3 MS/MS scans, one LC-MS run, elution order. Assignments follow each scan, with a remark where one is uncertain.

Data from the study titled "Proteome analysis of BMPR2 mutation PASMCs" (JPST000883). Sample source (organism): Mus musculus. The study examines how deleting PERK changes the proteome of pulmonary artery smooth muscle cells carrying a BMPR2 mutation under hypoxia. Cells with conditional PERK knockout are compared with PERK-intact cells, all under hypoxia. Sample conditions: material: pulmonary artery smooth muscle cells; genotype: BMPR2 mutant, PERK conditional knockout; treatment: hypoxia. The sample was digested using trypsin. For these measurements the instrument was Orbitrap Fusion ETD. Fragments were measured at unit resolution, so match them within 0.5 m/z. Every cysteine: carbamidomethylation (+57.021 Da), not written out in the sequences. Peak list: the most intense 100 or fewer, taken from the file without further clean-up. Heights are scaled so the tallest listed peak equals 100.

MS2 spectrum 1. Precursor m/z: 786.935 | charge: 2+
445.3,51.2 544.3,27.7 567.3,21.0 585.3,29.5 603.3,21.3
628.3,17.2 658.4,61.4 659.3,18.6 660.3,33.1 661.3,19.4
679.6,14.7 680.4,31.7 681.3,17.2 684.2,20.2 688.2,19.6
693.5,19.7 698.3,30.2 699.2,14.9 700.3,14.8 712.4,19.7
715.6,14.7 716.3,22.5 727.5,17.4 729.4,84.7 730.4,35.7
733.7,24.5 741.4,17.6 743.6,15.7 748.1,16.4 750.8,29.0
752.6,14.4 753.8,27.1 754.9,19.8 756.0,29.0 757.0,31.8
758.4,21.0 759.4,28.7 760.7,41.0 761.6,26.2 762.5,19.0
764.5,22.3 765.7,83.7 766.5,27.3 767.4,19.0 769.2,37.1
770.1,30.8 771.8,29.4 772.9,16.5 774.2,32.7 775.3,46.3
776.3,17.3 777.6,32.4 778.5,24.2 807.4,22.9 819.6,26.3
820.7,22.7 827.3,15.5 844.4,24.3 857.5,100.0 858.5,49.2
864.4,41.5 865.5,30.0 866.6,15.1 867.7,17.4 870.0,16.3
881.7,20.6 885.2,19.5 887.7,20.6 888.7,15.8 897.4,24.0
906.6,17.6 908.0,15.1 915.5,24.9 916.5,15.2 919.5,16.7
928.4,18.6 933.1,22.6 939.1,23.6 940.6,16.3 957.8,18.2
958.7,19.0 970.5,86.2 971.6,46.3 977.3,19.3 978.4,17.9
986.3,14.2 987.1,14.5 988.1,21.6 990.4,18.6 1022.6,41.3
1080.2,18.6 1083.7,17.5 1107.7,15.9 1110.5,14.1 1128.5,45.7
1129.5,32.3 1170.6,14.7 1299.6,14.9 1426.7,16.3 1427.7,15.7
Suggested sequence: STVDSLLQANVGLQK
ID confidence: 99%
Calculated mass: 1571.8519 Da | Matched intensity: 38% | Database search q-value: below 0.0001 | Species: Mus musculus | Neutral mass: 1571.855 Da
Ion assignments: 445.3 -> y4; 544.3 -> y5; 585.3 -> b6-H2O; 603.3 -> b6; 658.4 -> y6; 659.3 -> y6 M+1; 698.3 -> b7-H2O; 699.2 -> b7-H2O M+1; 712.4 -> y7-NH3; 716.3 -> b7; 729.4 -> y7; 730.4 -> y7 M+1; 743.6 -> y14++; 777.6 -> p-H2O++; 827.3 -> b8-NH3; 844.4 -> b8; 857.5 -> y8; 858.5 -> y8 M+1; 897.4 -> b9-H2O; 915.5 -> b9; 916.5 -> b9 M+1; 970.5 -> y9; 971.6 -> y9 M+1; 1083.7 -> y10; 1110.5 -> b11-H2O; 1128.5 -> b11; 1129.5 -> b11 M+1; 1170.6 -> y11; 1426.7 -> b14; 1427.7 -> b14 M+1

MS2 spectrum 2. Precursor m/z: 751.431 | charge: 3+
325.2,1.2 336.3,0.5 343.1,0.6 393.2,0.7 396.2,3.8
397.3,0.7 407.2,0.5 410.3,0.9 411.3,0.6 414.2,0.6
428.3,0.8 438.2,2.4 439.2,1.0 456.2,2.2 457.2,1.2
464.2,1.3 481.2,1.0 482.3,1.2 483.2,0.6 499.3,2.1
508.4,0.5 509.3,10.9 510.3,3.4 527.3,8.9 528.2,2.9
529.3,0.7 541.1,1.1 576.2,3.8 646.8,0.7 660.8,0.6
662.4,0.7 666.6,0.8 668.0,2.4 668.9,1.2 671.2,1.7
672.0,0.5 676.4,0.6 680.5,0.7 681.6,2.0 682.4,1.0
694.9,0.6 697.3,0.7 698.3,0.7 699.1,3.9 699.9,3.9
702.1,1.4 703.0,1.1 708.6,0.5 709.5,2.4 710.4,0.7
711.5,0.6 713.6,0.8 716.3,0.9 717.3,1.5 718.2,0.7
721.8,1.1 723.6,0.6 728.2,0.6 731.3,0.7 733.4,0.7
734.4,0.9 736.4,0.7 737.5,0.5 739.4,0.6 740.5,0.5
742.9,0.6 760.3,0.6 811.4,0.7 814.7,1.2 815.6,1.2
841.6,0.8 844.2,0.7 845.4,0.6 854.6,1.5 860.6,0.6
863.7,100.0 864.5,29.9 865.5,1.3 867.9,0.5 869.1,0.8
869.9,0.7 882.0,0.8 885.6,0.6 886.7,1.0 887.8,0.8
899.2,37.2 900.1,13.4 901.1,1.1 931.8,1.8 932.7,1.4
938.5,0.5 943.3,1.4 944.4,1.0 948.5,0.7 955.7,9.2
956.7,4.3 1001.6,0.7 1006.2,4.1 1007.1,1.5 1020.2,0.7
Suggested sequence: AGLTLAPPEGTLPAPPPRDLLR
ID confidence: 90%
Calculated mass: 2251.2689 Da | Matched intensity: 58% | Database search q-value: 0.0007 | Species: Mus musculus | Neutral mass: 2251.271 Da
Ion assignments: 438.2 -> b5-H2O; 439.2 -> b5-H2O M+1; 456.2 -> b5; 509.3 -> b6-H2O; 510.3 -> b6-H2O M+1; 527.3 -> b6; 528.2 -> b6 M+1; 576.2 -> y16+++; 863.7 -> y16++; 899.2 -> y17++; 955.7 -> y18++; 1006.2 -> y19++

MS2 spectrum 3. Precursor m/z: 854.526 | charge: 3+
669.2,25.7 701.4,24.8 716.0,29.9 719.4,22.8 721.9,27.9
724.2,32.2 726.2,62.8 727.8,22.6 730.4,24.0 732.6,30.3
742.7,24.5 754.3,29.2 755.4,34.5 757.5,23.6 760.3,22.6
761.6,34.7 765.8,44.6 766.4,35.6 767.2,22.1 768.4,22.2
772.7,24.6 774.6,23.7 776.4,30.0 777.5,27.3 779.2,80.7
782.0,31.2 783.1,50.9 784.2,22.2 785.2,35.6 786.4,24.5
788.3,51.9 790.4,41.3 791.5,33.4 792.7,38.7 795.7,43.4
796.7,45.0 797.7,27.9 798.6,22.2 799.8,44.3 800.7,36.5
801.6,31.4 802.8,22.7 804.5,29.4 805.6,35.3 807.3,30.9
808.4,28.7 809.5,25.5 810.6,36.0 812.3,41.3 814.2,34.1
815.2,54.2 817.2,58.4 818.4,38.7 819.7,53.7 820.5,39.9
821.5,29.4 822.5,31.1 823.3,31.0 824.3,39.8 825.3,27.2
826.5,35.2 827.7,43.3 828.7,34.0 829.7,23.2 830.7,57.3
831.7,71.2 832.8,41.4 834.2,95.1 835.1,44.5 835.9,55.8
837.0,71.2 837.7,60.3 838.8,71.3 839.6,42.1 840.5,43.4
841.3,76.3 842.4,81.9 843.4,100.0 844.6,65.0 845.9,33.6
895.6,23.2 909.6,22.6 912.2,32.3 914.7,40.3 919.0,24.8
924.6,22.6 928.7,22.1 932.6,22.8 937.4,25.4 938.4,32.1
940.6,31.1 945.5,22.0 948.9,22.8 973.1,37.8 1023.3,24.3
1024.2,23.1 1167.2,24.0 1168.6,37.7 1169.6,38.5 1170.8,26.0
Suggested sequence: unidentified
Neutral mass: 2560.556 Da